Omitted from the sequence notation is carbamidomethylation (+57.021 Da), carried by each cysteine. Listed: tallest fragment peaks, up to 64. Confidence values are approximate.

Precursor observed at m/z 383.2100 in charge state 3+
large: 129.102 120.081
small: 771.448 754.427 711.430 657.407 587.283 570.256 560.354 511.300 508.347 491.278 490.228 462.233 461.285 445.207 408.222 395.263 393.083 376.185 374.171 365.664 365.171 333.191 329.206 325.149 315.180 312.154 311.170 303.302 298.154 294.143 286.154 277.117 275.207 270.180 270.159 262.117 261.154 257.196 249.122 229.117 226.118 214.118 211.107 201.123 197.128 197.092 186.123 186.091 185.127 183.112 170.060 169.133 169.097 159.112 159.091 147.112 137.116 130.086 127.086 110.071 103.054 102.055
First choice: FEVNPVWKK at M+1 - 0.80; alternatively FEVN(+0.98)PVWKK - 0.10
From protein: CTP synthase 1 (CTPS1, P17812) | Protein positions: 482-490 | Protein's organism: Homo sapiens | Measured neutral mass: 1146.608 Da (M+1 peak)
Labelled peaks (best match):
y1: 147.112
y2: 275.207
y3: 461.285
y4: 560.354
y5: 657.407
y5(2+): 329.206
y6: 771.448
b2: 277.117
b3: 376.185
b4: 490.228
b5: 587.283
y1-H2O: 129.102
y1-NH3: 130.086
y2-H2O: 257.196
y6-NH3: 754.427
y8-H2O(2+): 491.278
b5-NH3: 570.256
a2: 249.122
a4: 462.233
int(PV-CO): 169.133
int(VN-CO): 186.123
int(PV): 197.128
int(EV-CO): 201.123
int(EV-H2O): 211.107
int(VN): 214.118
int(EV): 229.117
int(VW): 286.154
int(VNP): 311.170
int(WK): 315.180
int(PVWK): 511.300
imm E: 102.055
imm F: 120.081
imm W: 159.091

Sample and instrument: The sample is from Homo sapiens. The sample: strain: HEK293; material: cells; extract: total proteome; method: SILAC labelling; fraction: 06. The protein sample was treated with trypsin for digestion. Peptide fragmentation: HCD.